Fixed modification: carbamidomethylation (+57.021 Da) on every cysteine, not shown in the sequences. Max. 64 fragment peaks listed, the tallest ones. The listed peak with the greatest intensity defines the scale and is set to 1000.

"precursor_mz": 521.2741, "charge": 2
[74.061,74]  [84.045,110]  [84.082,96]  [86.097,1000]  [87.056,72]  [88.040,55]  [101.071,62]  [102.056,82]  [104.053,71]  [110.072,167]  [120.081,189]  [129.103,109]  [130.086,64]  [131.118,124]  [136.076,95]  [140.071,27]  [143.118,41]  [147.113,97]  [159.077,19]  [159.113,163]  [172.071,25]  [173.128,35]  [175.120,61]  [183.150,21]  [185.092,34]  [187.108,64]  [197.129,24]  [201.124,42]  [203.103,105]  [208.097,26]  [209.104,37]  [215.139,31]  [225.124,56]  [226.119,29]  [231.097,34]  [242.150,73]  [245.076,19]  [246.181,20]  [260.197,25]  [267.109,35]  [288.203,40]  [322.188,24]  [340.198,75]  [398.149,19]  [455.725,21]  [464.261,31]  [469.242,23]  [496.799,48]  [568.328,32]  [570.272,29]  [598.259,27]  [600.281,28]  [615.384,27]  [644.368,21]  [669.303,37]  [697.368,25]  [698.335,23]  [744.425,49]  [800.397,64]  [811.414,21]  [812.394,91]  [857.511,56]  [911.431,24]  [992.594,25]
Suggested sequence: AVASDFYLR
Confidence in the match: more likely than not
Neutral mass: 1040.534 Da
Peak annotations: immonium L/I (86.097); immonium D (88.040); immonium F (120.081); immonium Y (136.076); a2 (143.118); y1 (175.120); b3 (242.150); y2 (288.203); y6 (800.397)

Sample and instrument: Enzymatic digestion was performed using trypsin. Acquired with HCD fragmentation.